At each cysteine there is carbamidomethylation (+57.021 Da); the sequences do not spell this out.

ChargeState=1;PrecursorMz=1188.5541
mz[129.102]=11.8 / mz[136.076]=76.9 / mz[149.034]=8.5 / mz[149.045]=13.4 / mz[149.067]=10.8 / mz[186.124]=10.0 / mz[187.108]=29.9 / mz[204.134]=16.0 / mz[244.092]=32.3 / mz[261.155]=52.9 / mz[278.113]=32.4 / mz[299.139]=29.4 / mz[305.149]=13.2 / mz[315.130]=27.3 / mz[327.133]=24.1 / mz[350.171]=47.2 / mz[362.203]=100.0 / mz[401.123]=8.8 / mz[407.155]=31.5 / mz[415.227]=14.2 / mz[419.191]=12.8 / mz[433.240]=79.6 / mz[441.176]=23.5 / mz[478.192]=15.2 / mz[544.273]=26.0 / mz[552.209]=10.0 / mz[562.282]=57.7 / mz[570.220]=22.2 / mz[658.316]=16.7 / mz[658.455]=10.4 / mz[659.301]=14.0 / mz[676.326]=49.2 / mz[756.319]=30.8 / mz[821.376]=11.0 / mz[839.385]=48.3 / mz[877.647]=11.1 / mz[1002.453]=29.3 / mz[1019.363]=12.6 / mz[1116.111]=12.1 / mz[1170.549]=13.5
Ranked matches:
1. SVYYNEATGGK [very strong, 99%]
PTMs: none
Calculated mass: 1187.5459 Da
Error: +0.8 ppm
Share of listed intensity explained: 89%
Bond coverage: 8 of 10
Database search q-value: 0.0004
Species: Homo sapiens
Matched peaks:
y(1)-H2O	129.102
immonium Y	136.076
y(2)-H2O	186.124
b(2)	187.108
y(2)	204.134
int(NE)	244.092
y(3)	261.155
int(YN)	278.113
int(YY-CO)	299.139
int(NEA)	315.130
int(YY)	327.133
b(3)	350.171
y(4)	362.203
int(YNE)	407.155
y(5)-H2O	415.227
y(5)	433.240
int(YYN)	441.176
int(YNEA)	478.192
y(6)-H2O	544.273
y(6)	562.282
int(YYNE)	570.220
y(7)-H2O	658.316
y(7)-NH3	659.301
y(7)	676.326
b(6)	756.319
y(8)-H2O	821.376
y(8)	839.385
y(9)	1002.453
p-H2O	1170.549

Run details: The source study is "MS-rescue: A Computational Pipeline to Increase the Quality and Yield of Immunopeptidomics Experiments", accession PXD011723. The sample analysed here came from Homo sapiens. Sample conditions: strain: Jurkat; material: cells; health: T-cell acute lymphoblastic leukemia; treatment: lysis with sodium deoxycholate; dose: 0.25% (w/v); extract: HLA class I immunoprecipitation (W6/32); fraction: pooled odd fractions. The peptides were not produced by a protease digestion step. Data were collected on Orbitrap Fusion Lumos.